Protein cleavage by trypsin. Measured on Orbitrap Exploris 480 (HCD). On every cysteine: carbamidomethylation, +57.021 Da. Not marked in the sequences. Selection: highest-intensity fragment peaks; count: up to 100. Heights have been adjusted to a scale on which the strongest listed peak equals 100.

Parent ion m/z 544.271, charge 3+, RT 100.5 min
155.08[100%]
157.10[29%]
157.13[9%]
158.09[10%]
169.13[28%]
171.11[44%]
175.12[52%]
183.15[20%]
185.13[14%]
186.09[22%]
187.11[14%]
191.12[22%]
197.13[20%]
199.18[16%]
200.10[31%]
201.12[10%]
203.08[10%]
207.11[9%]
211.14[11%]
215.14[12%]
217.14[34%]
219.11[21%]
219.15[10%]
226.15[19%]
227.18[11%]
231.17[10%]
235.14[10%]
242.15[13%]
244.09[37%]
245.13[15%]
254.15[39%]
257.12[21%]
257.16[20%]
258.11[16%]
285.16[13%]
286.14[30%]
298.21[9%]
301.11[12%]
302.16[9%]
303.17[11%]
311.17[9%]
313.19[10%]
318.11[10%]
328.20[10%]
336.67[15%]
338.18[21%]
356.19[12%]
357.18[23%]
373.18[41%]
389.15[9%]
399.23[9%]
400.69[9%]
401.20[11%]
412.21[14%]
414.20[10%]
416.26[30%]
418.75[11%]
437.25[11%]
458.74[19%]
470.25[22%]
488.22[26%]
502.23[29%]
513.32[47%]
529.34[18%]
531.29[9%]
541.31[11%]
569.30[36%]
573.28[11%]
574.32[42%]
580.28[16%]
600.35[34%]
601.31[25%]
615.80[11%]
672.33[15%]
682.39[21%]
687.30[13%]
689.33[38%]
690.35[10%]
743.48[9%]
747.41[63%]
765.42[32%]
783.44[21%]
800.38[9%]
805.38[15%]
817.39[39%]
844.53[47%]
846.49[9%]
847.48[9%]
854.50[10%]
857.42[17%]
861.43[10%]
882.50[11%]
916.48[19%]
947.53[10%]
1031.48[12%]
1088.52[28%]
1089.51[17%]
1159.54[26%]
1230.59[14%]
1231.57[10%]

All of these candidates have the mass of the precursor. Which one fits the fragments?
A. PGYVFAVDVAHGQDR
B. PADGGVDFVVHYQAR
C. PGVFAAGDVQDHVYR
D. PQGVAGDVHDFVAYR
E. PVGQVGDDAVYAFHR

Best fit: C
Matched fragment ions of the b and y series: 2 for A, 1 for B, 16 for C, 3 for D and 4 for E.

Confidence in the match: almost certain, 99%
Assignments:
* 155.08 = b2
* 158.09 = y1-NH3
* 175.12 = y1
* 200.10 = int AAG
* 226.15 = a3
* 244.09 = int AGD
* 254.15 = b3
* 338.18 = y2
* 400.69 = y6-NH3 2+
* 437.25 = y3
* 458.74 = y7 2+
* 574.32 = y4
* 580.28 = y10 2+
* 615.80 = y11 2+
* 689.33 = y5
* 800.38 = y6-NH3
* 817.39 = y6
* 916.48 = y7
* 1031.48 = y8
* 1088.52 = y9
* 1159.54 = y10
* 1230.59 = y11